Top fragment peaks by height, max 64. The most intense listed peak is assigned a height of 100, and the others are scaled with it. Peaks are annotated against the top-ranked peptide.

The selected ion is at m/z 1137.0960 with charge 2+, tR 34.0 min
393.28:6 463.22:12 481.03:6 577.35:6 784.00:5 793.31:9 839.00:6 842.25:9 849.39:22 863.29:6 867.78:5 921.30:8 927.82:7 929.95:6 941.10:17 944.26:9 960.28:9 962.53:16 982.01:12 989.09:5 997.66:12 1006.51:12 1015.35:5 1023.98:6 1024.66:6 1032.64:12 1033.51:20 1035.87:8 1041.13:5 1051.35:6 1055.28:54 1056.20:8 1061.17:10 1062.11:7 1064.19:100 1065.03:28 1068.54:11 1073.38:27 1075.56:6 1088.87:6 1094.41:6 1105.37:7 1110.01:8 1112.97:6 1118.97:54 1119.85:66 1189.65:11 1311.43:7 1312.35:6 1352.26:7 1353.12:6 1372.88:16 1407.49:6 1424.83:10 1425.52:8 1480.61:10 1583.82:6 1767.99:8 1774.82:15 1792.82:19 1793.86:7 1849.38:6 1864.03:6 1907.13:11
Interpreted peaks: 1064.19 (b20++); 1055.28 (b20-H2O++); 849.39 (y8); 1033.51 (y19++); 1792.82 (y16); 941.10 (b18++); 962.53 (y9); 1774.82 (y16-H2O); 463.22 (b5-H2O); 1006.51 (b19++); 997.66 (y18++ or b19-H2O++); 1068.54 (y20++); 1907.13 (y17); 1189.65 (y11); 1424.83 (b13); 1480.61 (y13); 793.31 (b8); 1767.99 (b17); 921.30 (b9); 1793.86 (y16 isotope); 393.28 (y3); 1864.03 (b18-NH3); 577.35 (y5); 1075.56 (y10); 481.03 (b5)
Proposed peptides: {"HAASNPSKKYNILGTNAIMDK": "99%"}
Chemical formula: C98H161N29O31S | Calculated mass: 2272.1634 Da | Precursor error: +6.2 ppm | Share of listed intensity explained: 49% | Cleavages seen: 15 of 20 | Protein match: Heterogeneous nuclear ribonucleoprotein U-like protein 1 (HNRNPUL1, Q9BUJ2) | Protein positions: 441-461 | Taxon: Homo sapiens | Order not shown by the fragments: A3-S4, P6-K8, G14-N16

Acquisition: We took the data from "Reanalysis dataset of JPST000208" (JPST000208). The sample originates from Homo sapiens. The sample: material: cultured cells; health: colorectal cancer; mixed cell lines: SW480 (non-metastatic) and SW620 (metastatic). The protease here was trypsin. Analysis was carried out on LTQ Orbitrap Velos. Fragment masses are of low resolution, good to about 0.5 m/z.